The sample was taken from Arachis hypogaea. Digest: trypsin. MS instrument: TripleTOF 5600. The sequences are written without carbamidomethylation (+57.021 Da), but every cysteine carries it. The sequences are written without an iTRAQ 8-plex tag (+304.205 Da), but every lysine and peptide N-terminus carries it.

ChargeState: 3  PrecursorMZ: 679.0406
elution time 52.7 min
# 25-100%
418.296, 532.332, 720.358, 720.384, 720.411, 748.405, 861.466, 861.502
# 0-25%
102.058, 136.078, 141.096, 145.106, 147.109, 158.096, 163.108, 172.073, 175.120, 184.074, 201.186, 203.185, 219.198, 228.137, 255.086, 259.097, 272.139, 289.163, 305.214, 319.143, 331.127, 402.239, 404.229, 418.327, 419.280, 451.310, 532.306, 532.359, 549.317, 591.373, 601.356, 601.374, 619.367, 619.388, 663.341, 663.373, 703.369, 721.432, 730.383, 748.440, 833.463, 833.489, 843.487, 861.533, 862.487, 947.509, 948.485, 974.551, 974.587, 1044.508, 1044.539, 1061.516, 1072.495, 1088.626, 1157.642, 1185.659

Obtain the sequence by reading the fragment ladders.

With m/z 679.0406 and charge 3+, the precursor has a neutral mass of 2034.100 Da.

y ions, from the C-terminus, starting at water plus a proton (19.018):
y1 175.120: +156.102 = R
y2 289.163: +114.043 = N
y3 402.239: +113.076 = L/I
y4 549.317: +147.078 = F
y6 720.384: +171.067 = perhaps G + N (order unknown)
y7 833.463: +113.079 = L/I
y8 947.509: +114.046 = N
From the last y ion to the intact peptide (MH+): 1087.60 = a stretch of undetermined residues

b ions read from the N-terminal end; the starting point is a proton (1.007):
b1 418.296: +417.289 = L/I with the terminal +304.21
b2 532.332: +114.036 = N
b3 619.367: +87.035 = S
b4 748.405: +129.038 = E
b5 861.502: +113.097 = L/I
b6 974.587: +113.085 = L/I
b7 1088.626: +114.039 = N

What the steps support is LNSELLNNL{171.067}FLNR; they leave the rest open. Any L could be I.

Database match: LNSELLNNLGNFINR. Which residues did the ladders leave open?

171.067 Da is GN, whose residues add up to 171.064.
Calculated mass 2034.116 Da; observed 2034.100 Da.

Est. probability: 99%
Assignments: 175.12 y1 | 289.16 y2 | 402.24 y3 | 549.32 y4 | 720.38 y6 | 833.46 y7 | 947.51 y8 | 418.30 b1 | 532.33 b2 | 619.37 b3 | 748.41 b4 | 861.50 b5 | 974.59 b6 | 1088.63 b7 | 272.14 y2-17 | 1044.51 y9-17 | 601.36 b3-18 | 843.49 b5-18 | 1185.66 b8-17 | 591.37 a3 | 172.07 int(GN) | 319.14 int(GNF) | 331.13 int(NSE) | 305.21 cleaved tag